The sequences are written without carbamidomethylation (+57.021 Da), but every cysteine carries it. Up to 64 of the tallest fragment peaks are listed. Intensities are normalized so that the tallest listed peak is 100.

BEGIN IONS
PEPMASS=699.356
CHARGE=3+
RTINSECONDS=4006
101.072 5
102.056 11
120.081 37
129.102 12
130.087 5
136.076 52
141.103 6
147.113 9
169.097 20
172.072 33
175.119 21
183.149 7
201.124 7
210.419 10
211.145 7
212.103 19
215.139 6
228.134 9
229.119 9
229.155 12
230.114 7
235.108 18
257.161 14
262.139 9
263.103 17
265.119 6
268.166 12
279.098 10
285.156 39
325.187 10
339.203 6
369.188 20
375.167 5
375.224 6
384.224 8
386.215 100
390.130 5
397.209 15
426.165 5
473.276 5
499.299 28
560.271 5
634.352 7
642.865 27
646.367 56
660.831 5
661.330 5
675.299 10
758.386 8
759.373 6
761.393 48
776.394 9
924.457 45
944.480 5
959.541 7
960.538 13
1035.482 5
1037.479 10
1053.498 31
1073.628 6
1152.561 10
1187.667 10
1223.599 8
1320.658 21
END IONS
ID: GNIVQTYPAVEYDFIPNR (near certain, 99%)
Matched intensity: 83%; Cleavages seen: 13 of 17; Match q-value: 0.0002; Source protein: Protein DD3-3-like (LOC116291290, A0A6P8HH88); Residues: 470-487; Measured neutral mass: 2095.046 Da; Order not fixed by the main ion series: G1-N2, Q5-Y7, P16-N17
Peak labels: 175.119 [y1] | 386.215 [y3] | 499.299 [y4] | 646.367 [y5] | 761.393 [y6] | 924.457 [y7] | 1053.498 [y8] | 1152.561 [y9] | 1223.599 [y10] | 1320.658 [y11] | 660.831 [y11++] | 172.072 [b2] | 285.156 [b3] | 384.224 [b4] | 776.394 [b7] | 944.480 [b9] | 369.188 [y3-NH3] | 1035.482 [y8-H2O] | 758.386 [b7-H2O] | 759.373 [b7-NH3] | 257.161 [a3] | 141.103 [internal PA-CO] | 169.097 [internal PA] | 183.149 [internal IP-CO] | 201.124 [internal VE-CO] | 211.145 [internal IP] | 212.103 [internal PN] | 228.134 [internal NI] | 229.119 [internal VE] | 230.114 [internal QT] | 235.108 [internal DF-CO] | 263.103 [internal DF] | 265.119 [internal TY] | 268.166 [internal PAV] | 279.098 [internal YD] | 325.187 [internal IPN] | 397.209 [internal PAVE] | 426.165 [internal YDF] | 560.271 [internal PAVEY] | 675.299 [internal PAVEYD] | 101.072 [immonium Q] | 102.056 [immonium E] | 120.081 [immonium F] | 136.076 [immonium Y] | 661.330 [y11++ 13C]

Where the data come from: This sample is of Actinia fragacea origin. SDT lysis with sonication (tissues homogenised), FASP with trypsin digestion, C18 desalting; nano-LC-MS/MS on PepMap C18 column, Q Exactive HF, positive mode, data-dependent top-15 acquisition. Recorded for this sample: extract: SDT buffer protein extract, trypsin digest. Protease for the digest: trypsin. Precursors were fragmented using HCD; instrument: Q Exactive HF.